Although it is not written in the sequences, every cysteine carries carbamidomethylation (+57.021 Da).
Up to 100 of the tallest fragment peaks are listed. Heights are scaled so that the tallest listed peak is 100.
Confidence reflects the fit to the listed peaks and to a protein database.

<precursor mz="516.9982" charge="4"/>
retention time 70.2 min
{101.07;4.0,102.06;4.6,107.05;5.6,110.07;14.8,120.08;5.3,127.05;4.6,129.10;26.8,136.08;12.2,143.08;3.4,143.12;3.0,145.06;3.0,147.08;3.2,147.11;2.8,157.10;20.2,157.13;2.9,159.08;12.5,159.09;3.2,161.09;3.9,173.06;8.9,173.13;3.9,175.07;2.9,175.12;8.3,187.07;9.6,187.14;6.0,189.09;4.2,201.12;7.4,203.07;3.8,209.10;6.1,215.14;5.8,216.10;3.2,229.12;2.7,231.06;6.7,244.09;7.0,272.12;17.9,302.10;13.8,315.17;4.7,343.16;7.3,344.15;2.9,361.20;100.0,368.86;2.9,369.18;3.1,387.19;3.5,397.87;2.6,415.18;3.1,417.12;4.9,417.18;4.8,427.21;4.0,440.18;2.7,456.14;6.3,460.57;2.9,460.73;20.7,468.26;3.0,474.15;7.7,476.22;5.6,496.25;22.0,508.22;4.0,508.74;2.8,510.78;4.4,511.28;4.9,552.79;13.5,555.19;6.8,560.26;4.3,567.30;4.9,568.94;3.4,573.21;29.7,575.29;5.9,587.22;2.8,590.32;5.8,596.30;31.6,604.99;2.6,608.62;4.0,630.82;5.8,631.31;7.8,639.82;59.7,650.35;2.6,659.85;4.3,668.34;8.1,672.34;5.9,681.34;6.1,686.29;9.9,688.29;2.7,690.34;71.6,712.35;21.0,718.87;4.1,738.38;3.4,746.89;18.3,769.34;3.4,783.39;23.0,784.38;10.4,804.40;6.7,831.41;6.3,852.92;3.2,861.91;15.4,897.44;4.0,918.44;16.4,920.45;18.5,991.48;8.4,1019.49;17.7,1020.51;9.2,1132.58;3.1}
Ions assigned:
  361.20 y2
  690.34 y12^2
  639.82 y11^2
  596.30 y10^2
  573.21 b6
  129.10 a2
  783.39 y6
  496.25 y8^2
  712.35 y5
  460.73 y7^2
  157.10 b2
  920.45 y7
  746.89 y13^2
  272.12 b3
  861.91 y15^2
  110.07 immonium H
  302.10 internal DAD
  552.79 y9^2
  159.08 internal DA-CO
  686.29 b7
  187.07 internal DA
  173.06 internal GD
  991.48 y8
  175.12 y1
  631.31 y11-NH3^2
  201.12 internal SL
  343.16 b4
  244.09 internal GDA
  804.40 y14^2
  231.06 internal DD
  681.34 y12-H2O^2
  209.10 internal AH
  187.14 internal IT-CO
  575.29 y4
  630.82 y11-H2O^2
  215.14 internal IT
  476.22 y3
  417.12 internal DADD
  315.17 a4
  189.09 internal TS
  161.09 internal TS-CO
  173.13 internal SL-CO
  203.07 internal DD-CO
  159.09 immonium W
  147.08 internal SS-CO
  415.18 internal ADDI
  145.06 internal GD-CO
  368.86 y9^3
  175.07 internal SS
  460.57 y12^3
  229.12 internal DI
  440.18 b5-H2O
  397.87 y10^3
Potential peptides:
1. VGDADDITSSLAHAHVDWR (very strong)
PTMs: none
Theoretical neutral mass: 2063.9661 Da
Error: -1.2 ppm
Bonds covered: 17 of 18
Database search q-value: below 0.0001
Stretches of unproven order: V1-G2

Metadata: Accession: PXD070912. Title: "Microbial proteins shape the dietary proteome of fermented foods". Sample conditions: material: tempeh; extract: SDS lysate, S-Trap tryptic peptides. The sample was digested using trypsin. Setup: Orbitrap Exploris 480, HCD.